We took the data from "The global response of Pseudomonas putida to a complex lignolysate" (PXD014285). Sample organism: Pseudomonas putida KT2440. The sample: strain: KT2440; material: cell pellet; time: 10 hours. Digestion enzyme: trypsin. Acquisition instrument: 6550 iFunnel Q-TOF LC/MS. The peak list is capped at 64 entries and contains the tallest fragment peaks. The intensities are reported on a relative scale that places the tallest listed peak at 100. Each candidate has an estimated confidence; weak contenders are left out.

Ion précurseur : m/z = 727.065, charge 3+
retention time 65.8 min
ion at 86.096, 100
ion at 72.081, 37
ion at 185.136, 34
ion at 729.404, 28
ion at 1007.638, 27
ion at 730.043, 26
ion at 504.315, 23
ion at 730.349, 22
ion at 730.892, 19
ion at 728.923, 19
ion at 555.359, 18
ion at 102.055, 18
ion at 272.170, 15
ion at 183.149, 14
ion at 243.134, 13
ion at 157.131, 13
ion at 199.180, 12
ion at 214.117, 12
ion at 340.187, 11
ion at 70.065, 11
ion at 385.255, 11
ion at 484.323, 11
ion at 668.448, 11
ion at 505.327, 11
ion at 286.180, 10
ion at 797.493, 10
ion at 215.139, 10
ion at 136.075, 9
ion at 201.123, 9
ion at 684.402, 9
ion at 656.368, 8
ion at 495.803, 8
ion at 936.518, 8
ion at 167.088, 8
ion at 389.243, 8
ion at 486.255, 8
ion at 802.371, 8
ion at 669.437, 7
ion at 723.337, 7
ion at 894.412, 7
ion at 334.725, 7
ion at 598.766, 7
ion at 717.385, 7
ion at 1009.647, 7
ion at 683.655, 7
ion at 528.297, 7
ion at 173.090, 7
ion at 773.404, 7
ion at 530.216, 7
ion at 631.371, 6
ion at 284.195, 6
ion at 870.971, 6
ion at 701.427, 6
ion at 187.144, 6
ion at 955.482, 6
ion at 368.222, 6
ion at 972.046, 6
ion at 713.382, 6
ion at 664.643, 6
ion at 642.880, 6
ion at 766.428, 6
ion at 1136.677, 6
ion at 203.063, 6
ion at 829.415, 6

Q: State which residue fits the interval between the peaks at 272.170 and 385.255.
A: Here the gap is 113.085, a match for leucine or isoleucine (L/I) with its residue mass of 113.084.

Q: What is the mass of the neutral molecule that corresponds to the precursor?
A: In daltons, 2178.173, from (m/z − 1.00728) × 3.

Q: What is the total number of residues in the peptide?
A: 20 residues long.

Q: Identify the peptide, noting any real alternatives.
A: IATELGVMEVEPLEIAVIPR
Confidence: high

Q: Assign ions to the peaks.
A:
mz,ion
272.17,y2 +PR
385.26,y3 +I
484.32,y4 +V
555.36,y5 +A
668.45,y6 +I
334.73,y6^2+
797.49,y7 +E
1007.64,y9 +PL
504.32,y9^2+
1136.68,y10 +E
286.18,b3 +IAT
528.30,b5 +EL
684.40,b7 +GV
495.80,y9-NH3^2+
157.13,a2
173.09,internal AT
215.14,internal EL-CO
243.13,internal EL
284.20,internal IAV
340.19,internal EPL
70.07,imm P
72.08,imm V
86.10,imm L/I
102.06,imm E